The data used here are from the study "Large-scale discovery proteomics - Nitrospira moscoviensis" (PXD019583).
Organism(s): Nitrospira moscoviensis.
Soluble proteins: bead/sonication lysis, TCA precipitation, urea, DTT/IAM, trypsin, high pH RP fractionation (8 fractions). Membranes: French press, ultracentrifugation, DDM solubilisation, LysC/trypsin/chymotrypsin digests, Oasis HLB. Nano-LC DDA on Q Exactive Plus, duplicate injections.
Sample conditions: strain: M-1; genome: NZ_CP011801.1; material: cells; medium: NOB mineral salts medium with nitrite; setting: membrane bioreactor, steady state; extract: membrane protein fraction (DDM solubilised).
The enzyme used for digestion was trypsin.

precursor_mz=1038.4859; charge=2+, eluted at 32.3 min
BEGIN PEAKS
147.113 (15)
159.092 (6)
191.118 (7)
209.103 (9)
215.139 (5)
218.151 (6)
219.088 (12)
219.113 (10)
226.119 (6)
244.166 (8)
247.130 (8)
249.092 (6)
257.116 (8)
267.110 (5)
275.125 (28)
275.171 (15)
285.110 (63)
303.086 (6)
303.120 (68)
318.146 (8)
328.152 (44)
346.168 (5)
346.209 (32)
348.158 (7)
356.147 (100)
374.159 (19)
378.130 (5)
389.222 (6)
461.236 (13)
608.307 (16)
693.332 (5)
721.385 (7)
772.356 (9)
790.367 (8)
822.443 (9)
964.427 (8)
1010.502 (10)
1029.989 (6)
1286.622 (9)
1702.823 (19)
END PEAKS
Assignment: [Formyl]-HHAPYGVFEGMTIFDAGAK
P(correct): 0.85
Other contenders: something else, probability 0.15
Chemical formula: C95H134N24O27S
Backbone bonds with an ion: 12 of 18
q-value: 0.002
Observed mass: 2074.957 Da
Fragment annotation: 147.113 is y(1) +K; 218.151 is y(2) +A; 275.171 is y(3) +G; 346.209 is y(4) +A; 461.236 is y(5) +D; 608.307 is y(6) +F; 721.385 is y(7) +I; 822.443 is y(8) +T; 1010.502 is y(10) +GM; 1286.622 is y(12) +FE; 1702.823 is y(16); 303.120 is b(2) +[Formyl]-HH; 374.159 is b(3) +A; 790.367 is b(7); 285.110 is b(2)-H2O; 356.147 is b(3)-H2O; 772.356 is b(7)-H2O; 275.125 is a(2); 346.168 is a(3); 1029.989 is p-NH3++; 209.103 is int. HA; 215.139 is int. TI; 318.146 is int. PYG; 693.332 is int. PYGVFE